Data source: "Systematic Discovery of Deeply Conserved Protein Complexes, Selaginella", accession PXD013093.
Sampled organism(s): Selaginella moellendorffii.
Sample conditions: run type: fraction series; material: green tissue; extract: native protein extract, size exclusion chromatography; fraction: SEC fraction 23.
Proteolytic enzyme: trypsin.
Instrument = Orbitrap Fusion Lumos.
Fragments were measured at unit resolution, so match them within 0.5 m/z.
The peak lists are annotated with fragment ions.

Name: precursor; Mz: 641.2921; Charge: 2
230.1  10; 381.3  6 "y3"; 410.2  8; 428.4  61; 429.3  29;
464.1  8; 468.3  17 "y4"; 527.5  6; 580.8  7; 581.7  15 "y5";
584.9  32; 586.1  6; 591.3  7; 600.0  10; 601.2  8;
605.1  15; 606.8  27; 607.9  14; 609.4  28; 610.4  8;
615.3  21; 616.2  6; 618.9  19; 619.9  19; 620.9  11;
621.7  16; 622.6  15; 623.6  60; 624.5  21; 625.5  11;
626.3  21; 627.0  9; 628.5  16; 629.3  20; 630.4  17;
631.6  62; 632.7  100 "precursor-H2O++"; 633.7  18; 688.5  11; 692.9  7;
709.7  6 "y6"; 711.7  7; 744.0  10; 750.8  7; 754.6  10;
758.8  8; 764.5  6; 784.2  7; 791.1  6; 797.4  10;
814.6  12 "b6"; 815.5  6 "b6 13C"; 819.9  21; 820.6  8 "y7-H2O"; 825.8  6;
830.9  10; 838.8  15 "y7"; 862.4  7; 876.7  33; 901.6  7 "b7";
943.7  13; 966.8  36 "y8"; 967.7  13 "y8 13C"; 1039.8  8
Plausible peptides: {"WEQEQISSM[Oxidation]K": 0.99}
Modified residues: oxidation on M9 | Elemental formula: C54H84N14O20S | Precursor mass error: -0.8 ppm | Share of listed intensity explained: 22% | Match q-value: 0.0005 | Measured neutral mass: 1280.570 Da | Order not shown by the fragments: W1-E2, S8-K10